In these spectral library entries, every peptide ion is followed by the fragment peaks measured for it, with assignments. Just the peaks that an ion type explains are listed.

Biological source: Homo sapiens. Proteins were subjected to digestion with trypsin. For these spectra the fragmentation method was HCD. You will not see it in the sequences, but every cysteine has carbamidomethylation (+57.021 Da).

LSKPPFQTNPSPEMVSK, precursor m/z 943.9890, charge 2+
147.113	6	y1
216.135	5	y2-H2O
234.145	7	y2
329.219	5	b3
333.214	5	y3
464.248	3	y4
690.348	4	y6
769.376	4	b14-NH3 2+
779.881	100	y14 2+
843.931	11	y15 2+
874.439	5	y8
1089.524	4	y10
1558.758	20	y14
ID confidence: almost certain, 99%